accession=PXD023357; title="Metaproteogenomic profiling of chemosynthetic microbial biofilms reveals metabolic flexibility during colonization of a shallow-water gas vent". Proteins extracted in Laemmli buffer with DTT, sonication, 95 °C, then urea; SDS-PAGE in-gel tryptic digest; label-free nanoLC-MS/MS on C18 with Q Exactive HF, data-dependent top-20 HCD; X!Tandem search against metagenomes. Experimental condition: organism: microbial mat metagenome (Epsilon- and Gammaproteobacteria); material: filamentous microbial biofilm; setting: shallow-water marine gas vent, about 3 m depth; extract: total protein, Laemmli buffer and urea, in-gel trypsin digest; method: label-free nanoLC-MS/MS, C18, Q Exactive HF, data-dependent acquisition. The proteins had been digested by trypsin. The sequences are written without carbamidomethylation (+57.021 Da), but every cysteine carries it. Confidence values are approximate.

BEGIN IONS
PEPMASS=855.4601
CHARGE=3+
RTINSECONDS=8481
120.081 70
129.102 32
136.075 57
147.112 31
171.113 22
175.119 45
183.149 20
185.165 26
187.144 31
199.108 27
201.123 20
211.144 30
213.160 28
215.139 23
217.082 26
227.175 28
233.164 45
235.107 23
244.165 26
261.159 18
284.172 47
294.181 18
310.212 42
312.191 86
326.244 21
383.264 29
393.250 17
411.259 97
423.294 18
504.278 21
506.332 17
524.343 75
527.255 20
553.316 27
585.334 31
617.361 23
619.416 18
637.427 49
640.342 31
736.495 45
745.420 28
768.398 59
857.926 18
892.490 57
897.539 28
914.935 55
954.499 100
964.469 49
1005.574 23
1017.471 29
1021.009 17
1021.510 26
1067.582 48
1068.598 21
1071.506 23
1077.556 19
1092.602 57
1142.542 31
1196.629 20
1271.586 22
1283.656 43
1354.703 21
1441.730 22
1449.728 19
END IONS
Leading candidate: TPLVILVN[+0.9840]GGSASASEIVSGALQDHK - 0.60
Precursor neutral mass: 2563.358 Da
Explained peaks:
* 147.112 = y_1
* 284.172 = y_2
* 527.255 = y_4
* 640.342 = y_5
* 768.398 = y_7
* 954.499 = y_9
* 1067.582 = y_10
* 1196.629 = y_11
* 1283.656 = y_12
* 1354.703 = y_13
* 1441.730 = y_14
* 914.935 = y_19 2+
* 964.469 = y_20 2+
* 1021.009 = y_21 2+
* 1077.556 = y_22 2+
* 199.108 = b_2
* 312.191 = b_3
* 411.259 = b_4
* 524.343 = b_5
* 637.427 = b_6
* 736.495 = b_7
* 129.102 = y_1-H2O
* 294.181 = b_3-H2O
* 393.250 = b_4-H2O
* 506.332 = b_5-H2O
* 619.416 = b_6-H2O
* 171.113 = a_2
* 383.264 = a_4
* 183.149 = int(PL-CO)
* 185.165 = int(LV-CO)
* 211.144 = int(PL)
* 213.160 = int(LV)
* 217.082 = int(SE)
* 227.175 = int(IL)
* 310.212 = int(PLV)
* 326.244 = int(LVI)
* 423.294 = int(PLVI)
* 1021.510 = y_21 2+ iso1